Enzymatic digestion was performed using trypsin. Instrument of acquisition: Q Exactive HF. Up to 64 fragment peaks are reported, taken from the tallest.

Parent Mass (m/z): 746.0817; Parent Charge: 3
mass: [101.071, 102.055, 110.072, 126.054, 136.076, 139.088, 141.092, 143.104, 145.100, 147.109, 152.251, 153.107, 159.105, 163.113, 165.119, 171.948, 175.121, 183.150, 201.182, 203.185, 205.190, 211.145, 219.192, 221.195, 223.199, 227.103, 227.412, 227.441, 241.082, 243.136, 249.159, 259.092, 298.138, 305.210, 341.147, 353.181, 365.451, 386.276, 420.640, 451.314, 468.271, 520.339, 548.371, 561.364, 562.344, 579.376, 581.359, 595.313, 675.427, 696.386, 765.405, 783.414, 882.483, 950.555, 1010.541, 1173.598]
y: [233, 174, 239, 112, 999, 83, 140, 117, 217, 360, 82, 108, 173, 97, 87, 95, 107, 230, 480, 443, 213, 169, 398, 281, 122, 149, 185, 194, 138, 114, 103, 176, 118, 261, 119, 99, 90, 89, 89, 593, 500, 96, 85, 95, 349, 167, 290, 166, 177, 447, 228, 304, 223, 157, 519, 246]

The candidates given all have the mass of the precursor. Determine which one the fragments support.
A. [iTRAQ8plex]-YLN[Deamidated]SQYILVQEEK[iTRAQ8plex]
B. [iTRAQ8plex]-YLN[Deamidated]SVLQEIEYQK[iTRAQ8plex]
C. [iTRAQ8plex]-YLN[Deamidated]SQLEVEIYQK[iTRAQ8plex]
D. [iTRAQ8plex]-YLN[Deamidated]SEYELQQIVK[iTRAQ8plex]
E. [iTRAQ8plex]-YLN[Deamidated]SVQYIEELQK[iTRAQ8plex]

E, sequence [iTRAQ8plex]-YLN[Deamidated]SVQYIEELQK[iTRAQ8plex].

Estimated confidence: confident, 99%
Explained peaks: Imm-Y 136.076; y1+ 451.314; b6+ 1010.541; b1+ 468.271; b3+ 696.386; y2-NH3+ 562.344; b4+ 783.414; b2+ 581.359; intact tag 305.210; b7+ 1173.598; Imm-Q 101.071; b4-H2O+ 765.405; b5+ 882.483; y3-NH3+ 675.427; int EE 259.092; Imm-E 102.055; y2+ 579.376; y5+ 950.555; int EE-H2O 241.082; y2-H2O+ 561.364